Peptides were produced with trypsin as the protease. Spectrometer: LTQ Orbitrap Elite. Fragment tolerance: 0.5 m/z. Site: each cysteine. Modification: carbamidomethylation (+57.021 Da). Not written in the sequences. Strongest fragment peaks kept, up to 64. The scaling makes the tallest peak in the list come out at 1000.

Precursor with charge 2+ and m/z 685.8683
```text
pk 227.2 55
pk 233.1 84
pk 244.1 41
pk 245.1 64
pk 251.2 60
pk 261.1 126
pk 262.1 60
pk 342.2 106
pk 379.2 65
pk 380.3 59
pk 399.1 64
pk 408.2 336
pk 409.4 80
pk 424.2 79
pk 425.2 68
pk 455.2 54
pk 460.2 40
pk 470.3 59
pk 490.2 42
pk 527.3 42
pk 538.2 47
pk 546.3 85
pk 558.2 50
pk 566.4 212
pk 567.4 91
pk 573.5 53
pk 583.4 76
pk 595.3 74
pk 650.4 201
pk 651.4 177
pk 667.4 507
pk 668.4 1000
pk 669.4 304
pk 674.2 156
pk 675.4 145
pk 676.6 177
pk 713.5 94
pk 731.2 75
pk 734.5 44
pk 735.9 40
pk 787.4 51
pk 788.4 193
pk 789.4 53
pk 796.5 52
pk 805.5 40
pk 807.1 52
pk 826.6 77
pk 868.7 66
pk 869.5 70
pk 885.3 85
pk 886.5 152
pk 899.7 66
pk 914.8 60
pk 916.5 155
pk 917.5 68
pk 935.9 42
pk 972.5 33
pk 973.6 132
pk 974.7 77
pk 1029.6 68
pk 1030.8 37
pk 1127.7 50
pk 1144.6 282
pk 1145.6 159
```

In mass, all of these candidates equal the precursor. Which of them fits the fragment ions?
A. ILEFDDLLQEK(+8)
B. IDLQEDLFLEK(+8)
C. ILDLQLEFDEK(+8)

C, sequence ILDLQLEFDEK(+8). b and y ions matched to peaks: 3 for A, 4 for B and 12 for C.

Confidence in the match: secure, 99%
Identified fragments: 399.1 [y3], 546.3 [y4], 675.4 [y5], 788.4 [y6], 916.5 [y7], 1029.6 [y8], 1144.6 [y9], 227.2 [b2], 342.2 [b3], 455.2 [b4], 583.4 [b5], 972.5 [b8], 566.4 [b5-NH3], 567.4 [b5-NH3 isotope], 789.4 [y6 isotope], 917.5 [y7 isotope], 1030.8 [y8 isotope], 1145.6 [y9 isotope]